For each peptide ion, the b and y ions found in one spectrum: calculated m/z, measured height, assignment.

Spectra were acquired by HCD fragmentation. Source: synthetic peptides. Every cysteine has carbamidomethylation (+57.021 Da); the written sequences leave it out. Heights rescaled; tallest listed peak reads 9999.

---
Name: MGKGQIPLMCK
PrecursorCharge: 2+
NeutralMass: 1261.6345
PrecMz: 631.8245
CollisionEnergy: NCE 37
m_z: [147.113, 189.069, 307.143, 317.164, 356.694, 374.186, 438.184, 445.235, 502.244, 537.794, 551.268, 566.304, 615.328, 648.321, 712.381, 761.405, 825.465, 889.463, 946.485, 1131.601]
int: [2099, 300, 6899, 700, 300, 1000, 4099, 200, 1300, 500, 1000, 600, 1899, 9999, 400, 1300, 800, 600, 1899, 400]
annotation: ["y1", "b2", "y2", "b3", "b7++", "b4", "y3", "y7++", "b5", "y9++", "y4", "y10++", "b6", "y5", "b7", "y6", "b8", "y7", "y8", "y10"]

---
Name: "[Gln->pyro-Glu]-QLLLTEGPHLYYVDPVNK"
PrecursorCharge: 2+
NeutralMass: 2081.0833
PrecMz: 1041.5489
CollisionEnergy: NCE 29
m_z: [147.113, 261.156, 338.207, 360.224, 451.292, 457.277, 552.339, 572.304, 624.835, 671.372, 672.851, 701.362, 738.403, 765.883, 816.407, 834.436, 872.949, 929.491, 972.515, 997.499, 1085.599, 1110.583, 1248.662, 1344.695, 1401.716, 1411.726, 1510.794, 1530.759, 1625.821, 1631.806, 1821.942, 1935.985]
int: [600, 4099, 1000, 400, 700, 9999, 800, 1200, 200, 500, 300, 900, 200, 200, 900, 900, 400, 300, 1200, 1000, 1300, 400, 1700, 800, 1300, 1100, 1600, 300, 6000, 600, 700, 200]
annotation: ["y1", "y2", "b3", "y3", "b4", "y4", "b5", "y5", "b11++", "y6", "y11++", "y12++", "b7", "y13++", "y14++", "y7", "y15++", "y16++", "b9", "y8", "b10", "y9", "b11", "y11", "y12", "b12", "b13", "y13", "b14", "y14", "b16", "b17"]

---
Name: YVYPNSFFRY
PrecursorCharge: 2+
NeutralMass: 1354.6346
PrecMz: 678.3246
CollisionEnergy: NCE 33
m_z: [263.139, 338.182, 426.202, 465.727, 485.251, 547.259, 632.319, 719.351, 833.394, 930.447, 1093.510, 1192.579]
int: [3899, 200, 200, 2900, 400, 1300, 500, 1300, 2099, 9999, 4299, 400]
annotation: ["b2", "y2", "b3", "y7++", "y3", "y8++", "y4", "y5", "y6", "y7", "y8", "y9"]

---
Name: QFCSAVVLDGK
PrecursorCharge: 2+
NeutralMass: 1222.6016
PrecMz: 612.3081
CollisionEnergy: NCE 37
m_z: [147.113, 204.134, 276.134, 319.161, 432.245, 436.165, 531.314, 630.382, 701.419, 788.451, 948.482, 1095.550]
int: [2700, 9999, 1200, 7201, 6699, 400, 5497, 3100, 2500, 3300, 1899, 300]
annotation: ["y1", "y2", "b2", "y3", "y4", "b3", "y5", "y6", "y7", "y8", "y9", "y10"]

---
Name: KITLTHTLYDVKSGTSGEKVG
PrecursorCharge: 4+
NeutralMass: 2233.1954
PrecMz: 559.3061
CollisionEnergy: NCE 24
m_z: [175.108, 242.186, 347.716, 398.240, 454.782, 489.267, 514.267, 524.785, 553.642, 559.953, 576.299, 593.827, 643.361, 644.674, 663.830, 665.013, 687.372, 694.425, 702.707, 707.409, 720.372, 734.368, 770.896, 821.400, 966.507]
int: [1666, 833, 2500, 2500, 2084, 417, 1250, 9999, 2500, 6249, 1250, 6249, 1250, 833, 6664, 8334, 1666, 833, 8749, 833, 2917, 833, 2917, 1250, 1250]
annotation: ["y2", "b2", "b6++", "b7++", "b8++", "y5", "y15+++", "y11++", "b15+++", "y16+++", "y6", "b10++", "b11++", "b18+++", "y13++", "y19+++", "b19+++", "b6", "y20+++", "b12++", "y14++", "y8", "y15++", "y9", "b18++"]

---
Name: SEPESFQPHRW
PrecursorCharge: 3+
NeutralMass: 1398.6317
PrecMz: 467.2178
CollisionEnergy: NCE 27
m_z: [205.097, 217.082, 298.159, 314.135, 361.198, 435.722, 479.238, 498.257, 543.759, 592.286, 595.310, 723.369, 870.437, 957.469, 1086.512]
int: [143, 3427, 571, 714, 714, 143, 1999, 428, 1571, 9999, 5997, 857, 571, 1999, 571]
annotation: ["y1", "b2", "y4++", "b3", "y2", "y6++", "y7++", "y3", "y8++", "y9++", "y4", "y5", "y6", "y7", "y8"]

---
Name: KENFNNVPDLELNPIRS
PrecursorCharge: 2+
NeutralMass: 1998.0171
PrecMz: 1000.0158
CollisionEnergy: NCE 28
m_z: [258.145, 262.151, 372.188, 472.288, 519.256, 586.331, 633.299, 699.415, 747.342, 828.457, 846.410, 941.541, 947.495, 1056.568, 1058.490, 1153.621, 1252.690, 1366.733]
int: [204, 408, 408, 1837, 408, 816, 408, 1020, 612, 612, 3469, 2041, 1020, 408, 816, 9999, 1020, 408]
annotation: ["b2", "y2", "b3", "y4", "b4", "y5", "b5", "y6", "b6", "y7", "b7", "y8", "b16++", "y9", "b9", "y10", "y11", "y12"]

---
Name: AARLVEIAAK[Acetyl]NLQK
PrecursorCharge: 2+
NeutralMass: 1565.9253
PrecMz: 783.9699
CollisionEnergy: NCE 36
m_z: [143.081, 147.113, 275.171, 299.183, 377.235, 388.255, 412.267, 412.753, 502.298, 511.335, 533.324, 590.346, 640.378, 646.888, 672.404, 743.441, 753.462, 814.478, 824.499, 895.536, 927.562, 1056.605, 1065.641, 1179.684, 1268.757, 1292.769, 1420.827]
int: [300, 2700, 2400, 1800, 200, 1999, 400, 700, 1700, 1500, 400, 300, 5497, 1400, 700, 400, 4799, 1100, 6201, 8300, 400, 300, 6098, 9999, 300, 2600, 1200]
annotation: ["b2", "y1", "y2", "b3", "b7++", "y3", "b4", "b8++", "y4", "b5", "b10++", "b11++", "b6", "b12++", "y5", "y6", "b7", "y7", "b8", "b9", "y8", "y9", "b10", "b11", "y11", "b12", "b13"]

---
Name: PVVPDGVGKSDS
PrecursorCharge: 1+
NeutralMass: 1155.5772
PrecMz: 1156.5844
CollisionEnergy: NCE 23
m_z: [296.197, 436.204, 493.225, 508.277, 565.298, 592.294, 649.315, 664.366, 721.388, 849.483, 861.395, 936.515, 960.463, 1051.542]
int: [300, 100, 500, 400, 400, 100, 3200, 1800, 500, 2099, 9999, 800, 1899, 2800]
annotation: ["b3", "y4", "y5", "b5", "b6", "y6", "y7", "b7", "b8", "b9", "y9", "b10", "y10", "b11"]

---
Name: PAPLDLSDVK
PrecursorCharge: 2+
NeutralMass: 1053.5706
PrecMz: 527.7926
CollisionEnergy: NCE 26
m_z: [147.113, 169.097, 246.181, 443.748, 448.240, 479.266, 494.261, 561.324, 676.351, 789.435, 809.404, 886.488, 957.525]
int: [200, 3200, 1500, 9999, 100, 800, 200, 400, 800, 500, 600, 6801, 600]
annotation: ["y1", "b2", "y2", "y8++", "y4", "y9++", "b5", "y5", "y6", "y7", "b8", "y8", "y9"]

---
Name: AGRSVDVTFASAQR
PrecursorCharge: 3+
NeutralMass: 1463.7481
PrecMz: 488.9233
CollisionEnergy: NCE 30
m_z: [129.066, 175.119, 266.646, 285.167, 293.651, 303.178, 340.180, 374.215, 390.704, 393.709, 461.247, 467.243, 471.267, 502.762, 532.284, 546.278, 547.285, 586.294, 679.352, 685.363, 697.363, 780.400, 786.410, 933.479]
int: [200, 800, 200, 200, 400, 700, 600, 1999, 100, 1400, 9101, 400, 500, 200, 9999, 1100, 200, 6201, 6000, 3899, 400, 1500, 3899, 600]
annotation: ["b2", "y1", "y5++", "b3", "b6++", "y2", "y6++", "y3", "y7++", "b8++", "y4", "b9++", "b5", "b10++", "y5", "b11++", "y10++", "b6", "y6", "b7", "y13++", "y7", "b8", "b9"]

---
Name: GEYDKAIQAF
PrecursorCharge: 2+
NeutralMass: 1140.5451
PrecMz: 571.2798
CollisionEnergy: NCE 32
m_z: [166.086, 187.071, 237.123, 350.135, 365.182, 389.193, 453.222, 465.162, 488.740, 593.257, 664.294, 677.398, 777.378, 792.425, 905.436, 955.488, 976.473]
int: [9999, 3000, 4499, 400, 600, 300, 200, 400, 200, 900, 3200, 400, 3501, 500, 1800, 1300, 800]
annotation: ["y1", "b2", "y2", "b3", "y3", "b7++", "b8++", "b4", "b9++", "b5", "b6", "y6", "b7", "y7", "b8", "y8", "b9"]